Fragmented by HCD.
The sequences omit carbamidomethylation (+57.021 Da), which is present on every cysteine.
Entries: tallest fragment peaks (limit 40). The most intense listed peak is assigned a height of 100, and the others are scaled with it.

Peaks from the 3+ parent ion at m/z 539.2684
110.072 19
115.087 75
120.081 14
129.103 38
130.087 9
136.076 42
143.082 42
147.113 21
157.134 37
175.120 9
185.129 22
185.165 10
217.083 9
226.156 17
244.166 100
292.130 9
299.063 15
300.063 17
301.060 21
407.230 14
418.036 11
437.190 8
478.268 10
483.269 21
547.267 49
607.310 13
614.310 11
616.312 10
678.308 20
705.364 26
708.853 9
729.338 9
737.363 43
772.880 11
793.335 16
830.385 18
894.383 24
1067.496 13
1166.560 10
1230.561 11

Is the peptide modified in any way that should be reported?
Yes, this peptide carries oxidation on M9.

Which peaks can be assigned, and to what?
Imm-H 110.072; a2 115.087; y1-18 129.103; y1-17 130.087; Imm-Y 136.076; b2 143.082; y1 147.113; y2-18 226.156; y2 244.166; y3 407.230; y4 478.268; y5 607.310; y11^2 616.312; b14-17^2 678.308; y14-64^2 705.364; y13^2 708.853; y14^2 737.363; y15^2 772.880

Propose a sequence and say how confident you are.
AAGGQGHAM(+15.99)IVEAYPK (prob. 99%)